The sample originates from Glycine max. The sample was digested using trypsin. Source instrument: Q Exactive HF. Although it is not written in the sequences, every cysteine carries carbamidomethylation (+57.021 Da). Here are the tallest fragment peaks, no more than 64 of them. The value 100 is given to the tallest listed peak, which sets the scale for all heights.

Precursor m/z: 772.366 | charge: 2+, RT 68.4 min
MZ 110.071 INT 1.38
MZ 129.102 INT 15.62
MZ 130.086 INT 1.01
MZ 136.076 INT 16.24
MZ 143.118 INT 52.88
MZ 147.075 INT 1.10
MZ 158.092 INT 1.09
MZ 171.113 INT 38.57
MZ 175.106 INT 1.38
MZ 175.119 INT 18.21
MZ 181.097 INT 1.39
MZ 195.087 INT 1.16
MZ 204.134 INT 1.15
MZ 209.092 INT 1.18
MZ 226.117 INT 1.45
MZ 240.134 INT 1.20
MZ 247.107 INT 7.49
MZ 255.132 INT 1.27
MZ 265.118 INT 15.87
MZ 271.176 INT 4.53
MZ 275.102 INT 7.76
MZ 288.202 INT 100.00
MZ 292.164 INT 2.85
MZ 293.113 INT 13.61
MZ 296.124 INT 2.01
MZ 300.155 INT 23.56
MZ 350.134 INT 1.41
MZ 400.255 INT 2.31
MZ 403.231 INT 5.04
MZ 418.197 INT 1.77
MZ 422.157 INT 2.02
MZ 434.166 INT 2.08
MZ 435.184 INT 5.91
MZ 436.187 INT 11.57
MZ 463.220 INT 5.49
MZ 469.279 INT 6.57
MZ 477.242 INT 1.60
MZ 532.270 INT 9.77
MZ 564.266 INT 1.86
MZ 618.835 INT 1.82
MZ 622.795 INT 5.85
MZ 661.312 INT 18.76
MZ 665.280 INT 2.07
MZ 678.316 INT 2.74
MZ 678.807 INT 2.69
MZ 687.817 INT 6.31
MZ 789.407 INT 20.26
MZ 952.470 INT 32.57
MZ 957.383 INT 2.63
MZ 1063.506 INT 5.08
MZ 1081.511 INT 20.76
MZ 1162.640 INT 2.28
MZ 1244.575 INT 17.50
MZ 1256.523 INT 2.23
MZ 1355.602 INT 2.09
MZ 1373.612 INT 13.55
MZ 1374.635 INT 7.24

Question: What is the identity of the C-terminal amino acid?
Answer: R (arginine).

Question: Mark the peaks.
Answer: 136.076: Y immonium; 143.118: a2; 158.092: y1-NH3; 171.113: b2; 175.119: y1; 265.118: internal EY-CO; 271.176: y2-NH3; 275.102: internal EY-H2O; 288.202: y2; 292.164: internal YK; 293.113: internal EY; 300.155: b3; 403.231: y3; 422.157: internal EYE; 463.220: b4; 532.270: y4; 622.795: y9++; 661.312: y5; 678.316: y10-H2O++; 678.807: y10-NH3++; 789.407: y6; 952.470: y7; 1063.506: y8-H2O; 1081.511: y8; 1244.575: y9; 1256.523: b10; 1355.602: y10-H2O; 1373.612: y10

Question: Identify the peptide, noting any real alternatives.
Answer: GIEYEYKEEDLR
Reliability: almost certain, 99%
Also possible: n/a